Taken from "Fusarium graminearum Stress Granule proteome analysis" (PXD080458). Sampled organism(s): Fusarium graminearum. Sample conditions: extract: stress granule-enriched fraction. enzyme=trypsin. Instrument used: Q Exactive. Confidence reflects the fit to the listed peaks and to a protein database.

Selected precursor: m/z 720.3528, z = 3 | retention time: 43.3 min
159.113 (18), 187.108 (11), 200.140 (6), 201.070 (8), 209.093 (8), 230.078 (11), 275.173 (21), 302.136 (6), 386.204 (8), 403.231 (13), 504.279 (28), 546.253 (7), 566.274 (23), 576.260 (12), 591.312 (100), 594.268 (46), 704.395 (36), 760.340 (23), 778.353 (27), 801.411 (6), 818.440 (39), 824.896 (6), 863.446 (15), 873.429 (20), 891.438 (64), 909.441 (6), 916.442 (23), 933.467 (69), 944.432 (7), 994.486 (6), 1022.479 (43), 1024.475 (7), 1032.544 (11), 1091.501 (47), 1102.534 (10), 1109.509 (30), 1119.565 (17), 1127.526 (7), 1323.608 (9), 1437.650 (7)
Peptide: EPFTHPSLMSVDNLSTQGAK
Match confidence: very high
PTMs: none
Calculated monoisotopic mass: 2158.0365 Da
Precursor error: +0.0 ppm
Intensity explained: 79%
Bonds covered: 10 of 19
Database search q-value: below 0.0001
Protein's organism: Gibberella zeae
Neutral mass: 2158.037 Da
Ion assignments: {"y6": 591.312, "y9": 933.467, "b8-H2O": 891.438, "b5-H2O": 594.268, "b9-H2O": 1022.479, "y8": 818.440, "y7": 704.395, "b10-H2O": 1109.509, "y5": 504.279, "b7-H2O": 778.353, "y9-NH3": 916.442, "y3": 275.173, "internal SV-CO": 159.113, "y11": 1119.565, "y4": 403.231, "y10": 1032.544, "internal DN": 230.078, "internal SV": 187.108, "y11-NH3": 1102.534, "b12-H2O": 1323.608, "y4-NH3": 386.204, "b2-H2O": 209.093, "b13-H2O": 1437.650, "b10": 1127.526, "b8": 909.441, "y8-NH3": 801.411, "y2-H2O": 200.140, "internal SVD": 302.136}